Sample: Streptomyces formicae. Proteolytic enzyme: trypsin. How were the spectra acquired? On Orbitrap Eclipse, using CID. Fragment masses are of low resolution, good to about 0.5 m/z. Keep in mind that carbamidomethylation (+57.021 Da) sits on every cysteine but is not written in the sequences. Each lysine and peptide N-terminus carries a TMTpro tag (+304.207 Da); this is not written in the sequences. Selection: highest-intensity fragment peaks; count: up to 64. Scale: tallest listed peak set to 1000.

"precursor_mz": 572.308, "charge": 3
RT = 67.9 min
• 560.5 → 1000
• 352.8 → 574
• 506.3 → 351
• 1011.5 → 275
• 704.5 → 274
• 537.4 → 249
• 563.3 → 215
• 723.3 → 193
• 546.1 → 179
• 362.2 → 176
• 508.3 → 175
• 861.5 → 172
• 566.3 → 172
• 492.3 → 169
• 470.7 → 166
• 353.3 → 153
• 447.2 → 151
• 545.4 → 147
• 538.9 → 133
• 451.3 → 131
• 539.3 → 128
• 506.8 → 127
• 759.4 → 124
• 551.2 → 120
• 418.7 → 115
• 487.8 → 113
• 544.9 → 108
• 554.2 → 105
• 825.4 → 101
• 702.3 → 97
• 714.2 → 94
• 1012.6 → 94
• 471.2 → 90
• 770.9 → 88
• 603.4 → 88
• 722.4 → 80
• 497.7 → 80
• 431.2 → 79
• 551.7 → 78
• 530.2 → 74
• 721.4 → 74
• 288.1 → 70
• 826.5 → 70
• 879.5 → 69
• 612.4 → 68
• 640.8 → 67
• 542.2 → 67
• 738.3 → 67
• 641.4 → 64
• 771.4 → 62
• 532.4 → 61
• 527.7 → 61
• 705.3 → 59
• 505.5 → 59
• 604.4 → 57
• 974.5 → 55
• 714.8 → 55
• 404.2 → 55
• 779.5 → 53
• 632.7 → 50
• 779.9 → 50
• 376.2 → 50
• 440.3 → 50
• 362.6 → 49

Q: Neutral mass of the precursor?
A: From (m/z − 1.00728) × 3 we get 1713.902 Da.

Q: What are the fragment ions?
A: 288.1 = y2, 492.3 = y4, 721.4 = y6, 879.5 = y8, 440.3 = y8²⁺, 376.2 = b1, 723.3 = b4, 497.7 = b7²⁺, 612.4 = b9²⁺, 640.8 = b10²⁺, 714.2 = b11²⁺, 770.9 = b12²⁺, 539.3 = b8-H2O²⁺, 447.2 = b2 or b6²⁺, 603.4 = b9-H2O²⁺ or y5-NH3, 566.3 = parent-H2O³⁺

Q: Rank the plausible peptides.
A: AAEM(ox)LGTTQGFLR [very high, 99%]

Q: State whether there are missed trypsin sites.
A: There are none.

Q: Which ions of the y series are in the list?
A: y2, y4, y6 and y8.

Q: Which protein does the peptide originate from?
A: HspR, transcriptional repressor of DnaK operon (KY5_4314c, A0A291QCI3), residues 23 to 35.